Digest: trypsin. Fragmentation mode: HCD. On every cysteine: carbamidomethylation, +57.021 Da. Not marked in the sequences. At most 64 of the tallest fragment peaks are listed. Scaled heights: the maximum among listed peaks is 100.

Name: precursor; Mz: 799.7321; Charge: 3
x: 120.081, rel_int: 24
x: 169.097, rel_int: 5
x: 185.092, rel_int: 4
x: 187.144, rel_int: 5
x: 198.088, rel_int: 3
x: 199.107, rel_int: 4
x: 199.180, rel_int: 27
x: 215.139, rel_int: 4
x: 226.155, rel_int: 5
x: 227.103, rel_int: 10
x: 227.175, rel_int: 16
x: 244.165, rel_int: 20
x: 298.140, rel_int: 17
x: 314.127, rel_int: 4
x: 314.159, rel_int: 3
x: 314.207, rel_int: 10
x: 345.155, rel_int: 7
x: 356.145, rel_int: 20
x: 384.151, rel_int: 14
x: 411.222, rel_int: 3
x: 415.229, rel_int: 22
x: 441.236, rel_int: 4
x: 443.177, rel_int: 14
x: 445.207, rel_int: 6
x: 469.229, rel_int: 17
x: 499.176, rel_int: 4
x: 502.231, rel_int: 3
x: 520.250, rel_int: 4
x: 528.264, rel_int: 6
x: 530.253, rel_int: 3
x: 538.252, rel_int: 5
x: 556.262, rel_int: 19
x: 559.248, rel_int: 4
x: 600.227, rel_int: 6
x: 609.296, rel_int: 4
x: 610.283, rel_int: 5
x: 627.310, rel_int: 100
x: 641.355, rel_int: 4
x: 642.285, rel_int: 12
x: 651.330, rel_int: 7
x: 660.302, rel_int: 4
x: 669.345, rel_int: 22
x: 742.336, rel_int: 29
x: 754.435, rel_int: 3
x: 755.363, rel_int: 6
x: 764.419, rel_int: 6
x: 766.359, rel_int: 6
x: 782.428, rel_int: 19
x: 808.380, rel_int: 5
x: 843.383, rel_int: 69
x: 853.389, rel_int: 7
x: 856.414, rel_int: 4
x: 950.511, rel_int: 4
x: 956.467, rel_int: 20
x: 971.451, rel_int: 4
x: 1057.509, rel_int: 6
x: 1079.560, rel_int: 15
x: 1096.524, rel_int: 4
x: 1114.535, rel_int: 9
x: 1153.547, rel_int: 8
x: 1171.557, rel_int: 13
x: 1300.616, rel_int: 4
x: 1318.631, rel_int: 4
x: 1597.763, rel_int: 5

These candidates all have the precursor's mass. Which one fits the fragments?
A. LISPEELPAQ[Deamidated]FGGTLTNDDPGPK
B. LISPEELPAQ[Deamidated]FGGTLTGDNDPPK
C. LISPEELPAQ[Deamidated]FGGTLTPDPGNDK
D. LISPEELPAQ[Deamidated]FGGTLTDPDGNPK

Answer: D

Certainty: secure
Ions assigned: 244.165 -> y_2, 415.229 -> y_4, 530.253 -> y_5, 627.310 -> y_6, 314.159 -> y_6²⁺, 742.336 -> y_7, 843.383 -> y_8, 956.467 -> y_9, 1057.509 -> y_10, 1114.535 -> y_11, 1171.557 -> y_12, 1318.631 -> y_13, 808.380 -> y_16²⁺, 227.175 -> b_2, 314.207 -> b_3, 669.345 -> b_6, 782.428 -> b_7, 950.511 -> b_9, 1079.560 -> b_10, 226.155 -> y_2-H2O, 609.296 -> y_6-H2O, 610.283 -> y_6-NH3, 520.250 -> y_10-H2O²⁺, 1096.524 -> y_11-H2O, 1153.547 -> y_12-H2O, 1300.616 -> y_13-H2O, 856.414 -> y_17-NH3²⁺, 651.330 -> b_6-H2O, 764.419 -> b_7-H2O, 199.180 -> a_2, 754.435 -> a_7, 169.097 -> int(PA), 185.092 -> int(SP), 187.144 -> int(TL-CO), 199.107 -> int(PE-CO), 215.139 -> int(TL), 227.103 -> int(PE), 298.140 -> int(PAQ[Deamidated]), 356.145 -> int(PEE), 384.151 -> int(PDGN), 411.222 -> int(ELPA), 443.177 -> int(SPEE), 445.207 -> int(PAQ[Deamidated]F), 469.229 -> int(PEEL), 502.231 -> int(PAQ[Deamidated]FG), 559.248 -> int(PAQ[Deamidated]FGG), 120.081 -> imm(F)